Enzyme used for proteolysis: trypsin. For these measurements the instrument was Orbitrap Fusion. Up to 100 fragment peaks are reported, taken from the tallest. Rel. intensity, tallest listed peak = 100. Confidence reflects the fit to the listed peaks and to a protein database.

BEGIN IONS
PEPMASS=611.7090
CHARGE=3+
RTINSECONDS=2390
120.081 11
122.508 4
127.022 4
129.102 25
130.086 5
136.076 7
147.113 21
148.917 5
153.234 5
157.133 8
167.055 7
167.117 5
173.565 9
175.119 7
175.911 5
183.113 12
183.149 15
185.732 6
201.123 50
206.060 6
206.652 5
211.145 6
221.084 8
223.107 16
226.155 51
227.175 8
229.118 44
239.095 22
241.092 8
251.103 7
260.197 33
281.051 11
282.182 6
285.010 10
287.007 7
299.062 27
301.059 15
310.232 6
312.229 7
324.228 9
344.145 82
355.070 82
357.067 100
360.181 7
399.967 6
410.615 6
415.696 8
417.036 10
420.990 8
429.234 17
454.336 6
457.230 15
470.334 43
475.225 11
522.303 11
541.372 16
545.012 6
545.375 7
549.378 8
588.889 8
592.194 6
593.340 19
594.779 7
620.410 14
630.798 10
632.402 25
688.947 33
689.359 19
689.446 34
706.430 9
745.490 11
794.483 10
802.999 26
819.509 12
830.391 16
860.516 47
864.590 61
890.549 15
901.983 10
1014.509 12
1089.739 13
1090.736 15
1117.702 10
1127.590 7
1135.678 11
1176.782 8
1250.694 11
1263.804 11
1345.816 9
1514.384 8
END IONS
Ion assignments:
344.145,b3+
864.590,y8+
201.123,a2+
860.516,y16++
229.118,b2+
470.334,y4+
689.446,y13++ isotope
260.197,y2+
688.947,y13++
802.999,y15++
632.402,y12++
129.102,y1-H2O+
147.113,y1+
429.234,a4+
541.372,y5+
457.230,b4+
1090.736,y10+ isotope
620.410,internal-PKPIIA
1089.739,y10+
1263.804,y12+
745.490,y14++
794.483,y15-NH3++
324.228,internal-PII
549.378,internal-PKPII
588.889,y11++
545.375,y10++
282.182,internal-IAP
130.086,y1-NH3+
Best candidate: IDDIISSPKPIIAPILK (secure, 99%)
Modifications: none
Precursor error: +1.6 ppm
Cleavages seen: 12 of 16
Neutral mass: 1832.105 Da